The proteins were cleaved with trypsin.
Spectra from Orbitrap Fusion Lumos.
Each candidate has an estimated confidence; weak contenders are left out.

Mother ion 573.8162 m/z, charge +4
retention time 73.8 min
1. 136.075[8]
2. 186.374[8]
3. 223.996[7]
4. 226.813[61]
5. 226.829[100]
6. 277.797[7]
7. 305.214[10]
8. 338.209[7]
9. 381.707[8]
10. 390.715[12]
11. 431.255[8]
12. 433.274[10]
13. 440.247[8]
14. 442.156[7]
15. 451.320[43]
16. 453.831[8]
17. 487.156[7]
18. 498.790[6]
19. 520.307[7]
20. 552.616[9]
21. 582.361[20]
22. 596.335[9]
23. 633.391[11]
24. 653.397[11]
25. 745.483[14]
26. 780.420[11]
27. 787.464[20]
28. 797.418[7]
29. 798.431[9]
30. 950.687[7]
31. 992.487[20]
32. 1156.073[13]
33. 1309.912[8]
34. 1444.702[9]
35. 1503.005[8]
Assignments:
- Imm-Y, 136.075
- intact tag, 305.214
- b1, 433.274
- y1, 451.320
- y2, 582.361
- b2, 596.335
- y3, 653.397
- b4-H2O, 780.420
- b4, 798.431
ID: [+304.2071]-QYTTVVADTGDIAAMK[+304.2071] (0.90)
Modified residues: a TMTpro tag on the N-terminus and a TMTpro tag on K16; Calculated mass: 2291.2328 Da; Matched intensity: 25%; Bond coverage: 6 of 15; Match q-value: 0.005; Observed mass: 2291.236 Da; Stretches of unproven order: V5-A13